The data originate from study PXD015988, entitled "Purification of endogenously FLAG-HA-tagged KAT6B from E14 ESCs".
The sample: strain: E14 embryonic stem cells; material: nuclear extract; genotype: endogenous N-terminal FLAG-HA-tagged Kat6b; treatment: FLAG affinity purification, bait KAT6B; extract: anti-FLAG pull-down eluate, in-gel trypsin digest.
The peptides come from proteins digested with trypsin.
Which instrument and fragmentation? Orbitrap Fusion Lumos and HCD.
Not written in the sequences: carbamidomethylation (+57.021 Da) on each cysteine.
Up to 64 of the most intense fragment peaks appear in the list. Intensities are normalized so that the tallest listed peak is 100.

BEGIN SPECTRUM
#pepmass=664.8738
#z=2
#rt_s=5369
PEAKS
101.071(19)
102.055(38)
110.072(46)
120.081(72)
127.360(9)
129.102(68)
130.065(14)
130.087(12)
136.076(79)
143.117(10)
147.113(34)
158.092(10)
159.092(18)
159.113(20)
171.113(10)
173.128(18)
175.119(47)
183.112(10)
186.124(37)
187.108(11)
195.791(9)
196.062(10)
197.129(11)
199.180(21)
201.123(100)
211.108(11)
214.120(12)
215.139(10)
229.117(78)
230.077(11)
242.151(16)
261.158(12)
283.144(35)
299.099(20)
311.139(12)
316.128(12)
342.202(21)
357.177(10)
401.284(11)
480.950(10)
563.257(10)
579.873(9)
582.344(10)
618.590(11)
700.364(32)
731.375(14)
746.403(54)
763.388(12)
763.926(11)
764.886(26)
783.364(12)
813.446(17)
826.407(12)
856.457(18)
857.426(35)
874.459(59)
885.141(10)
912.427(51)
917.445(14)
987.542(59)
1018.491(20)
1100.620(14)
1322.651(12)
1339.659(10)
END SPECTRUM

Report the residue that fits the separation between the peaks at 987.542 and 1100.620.
The gap equals 113.078 and corresponds to leucine or isoleucine (L/I), which has a residue mass of 113.084.

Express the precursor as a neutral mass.
From (m/z − 1.00728) × 2 we get 1327.733 Da.

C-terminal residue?
R, that is, arginine.

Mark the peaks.
175.119: y1, 401.284: y3, 746.403: y6, 874.459: y7, 987.542: y8, 1100.620: y9, 229.117: b2, 342.202: b3, 158.092: y1-NH3, 856.457: y7-H2O, 857.426: y7-NH3, 211.108: b2-H2O, 102.055: a1, 201.123: a2, 101.071: immonium Q

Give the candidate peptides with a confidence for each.
EVIIQTEDIIR (almost certain, 99%)

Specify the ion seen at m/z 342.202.
m/z 342.202 represents b3, namely the first 3 residues (EVI), charge 1+.

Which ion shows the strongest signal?
m/z 201.123 is a2: the first 2 residues (EV), charge 1+, minus CO.

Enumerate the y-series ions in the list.
y1, y3, y6, y7, y8 and y9.